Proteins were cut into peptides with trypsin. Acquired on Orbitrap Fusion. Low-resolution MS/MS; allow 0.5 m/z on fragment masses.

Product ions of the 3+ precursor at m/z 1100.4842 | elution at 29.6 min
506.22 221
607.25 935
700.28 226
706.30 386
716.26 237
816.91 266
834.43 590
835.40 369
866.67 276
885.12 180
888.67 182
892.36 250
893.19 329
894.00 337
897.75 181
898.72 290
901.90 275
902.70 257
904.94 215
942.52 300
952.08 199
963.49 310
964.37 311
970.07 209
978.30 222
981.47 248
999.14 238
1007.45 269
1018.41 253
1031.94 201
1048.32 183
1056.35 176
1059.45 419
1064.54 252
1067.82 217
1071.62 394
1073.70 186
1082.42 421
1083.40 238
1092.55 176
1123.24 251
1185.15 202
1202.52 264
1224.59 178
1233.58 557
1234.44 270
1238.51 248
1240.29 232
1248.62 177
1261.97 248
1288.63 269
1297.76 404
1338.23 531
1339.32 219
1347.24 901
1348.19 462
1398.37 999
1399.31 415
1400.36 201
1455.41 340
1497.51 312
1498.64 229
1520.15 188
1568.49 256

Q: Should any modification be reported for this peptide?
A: Yes, this peptide carries oxidation on M2, carbamidomethylation on C18, carbamidomethylation on C20 and carbamidomethylation on C27.

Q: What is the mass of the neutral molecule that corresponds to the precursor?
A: Neutral mass: 3298.431 Da; formula: (m/z − 1.00728) × 3.

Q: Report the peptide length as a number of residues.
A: It has 29 residues.

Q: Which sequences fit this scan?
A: LM[+15.9949]DNQNKDQVTTLDVAVC[+57.0215]DC[+57.0215]EGAVTNC[+57.0215]GR (near certain, 99%)

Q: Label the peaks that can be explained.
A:
* 506.22 = y4
* 607.25 = y5
* 706.30 = y6
* 816.91 = b14²⁺
* 834.43 = y8 or y15²⁺
* 866.67 = b15²⁺
* 892.36 = y16²⁺
* 901.90 = b16²⁺
* 942.52 = b17-H2O²⁺
* 963.49 = y9
* 999.14 = y18²⁺
* 1031.94 = b18²⁺
* 1123.24 = y10
* 1202.52 = b10
* 1224.59 = b21-H2O²⁺
* 1233.58 = b21²⁺
* 1238.51 = y11
* 1261.97 = b22²⁺
* 1288.63 = b23-H2O²⁺
* 1297.76 = b23²⁺
* 1338.23 = b24-H2O²⁺
* 1347.24 = b24²⁺
* 1398.37 = y12
* 1399.31 = y12 13C
* 1497.51 = y13
* 1498.64 = y13 13C
* 1520.15 = y27²⁺
* 1568.49 = y14

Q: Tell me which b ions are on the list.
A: b10, b14, b15, b16, b18, b21, b22, b23 and b24.

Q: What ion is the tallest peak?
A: The ion y12 accounts for m/z 1398.37: the last 12 residues (CDCEGAVTNCGR), charge 1+.